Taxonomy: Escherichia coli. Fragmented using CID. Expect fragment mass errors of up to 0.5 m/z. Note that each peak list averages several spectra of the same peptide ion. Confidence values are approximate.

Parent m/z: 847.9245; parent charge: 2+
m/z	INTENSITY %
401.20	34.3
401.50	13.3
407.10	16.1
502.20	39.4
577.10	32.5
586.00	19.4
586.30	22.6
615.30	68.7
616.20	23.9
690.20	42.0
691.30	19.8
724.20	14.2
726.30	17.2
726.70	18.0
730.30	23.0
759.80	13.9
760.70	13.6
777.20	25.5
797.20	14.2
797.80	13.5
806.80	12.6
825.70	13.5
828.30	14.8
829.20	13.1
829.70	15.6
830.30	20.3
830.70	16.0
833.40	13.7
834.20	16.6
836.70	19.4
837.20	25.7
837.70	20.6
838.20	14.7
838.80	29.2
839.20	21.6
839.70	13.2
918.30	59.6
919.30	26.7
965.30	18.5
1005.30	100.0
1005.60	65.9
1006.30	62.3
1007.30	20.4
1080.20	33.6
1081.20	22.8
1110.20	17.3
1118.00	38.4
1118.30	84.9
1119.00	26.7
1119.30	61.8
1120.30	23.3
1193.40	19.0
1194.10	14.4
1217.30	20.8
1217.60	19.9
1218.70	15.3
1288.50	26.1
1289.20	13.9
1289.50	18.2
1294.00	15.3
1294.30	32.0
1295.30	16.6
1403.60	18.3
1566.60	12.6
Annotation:
* 401.20 = y3
* 407.10 = b3
* 502.20 = y4
* 577.10 = b5
* 615.30 = y5
* 616.20 = y5 13C
* 690.20 = b6
* 691.30 = b6 13C
* 730.30 = y6
* 777.20 = b7
* 834.20 = b8
* 838.80 = p-H2O 2+
* 918.30 = y8
* 919.30 = y8 13C
* 965.30 = b9
* 1005.30 = y9
* 1080.20 = b10
* 1081.20 = b10 13C
* 1118.30 = y10
* 1193.40 = b11
* 1217.30 = y11
* 1288.50 = y12
* 1294.30 = b12
* 1295.30 = b12 13C
* 1403.60 = y13
* 1566.60 = y14
Assignment: KYDAVISGMDITPER (99%)
Modified residues: none | Elemental formula: C73H119N19O25S | Calculated monoisotopic mass: 1693.8345 Da | Species: Escherichia coli | Residues whose order the peaks leave open: P13-R15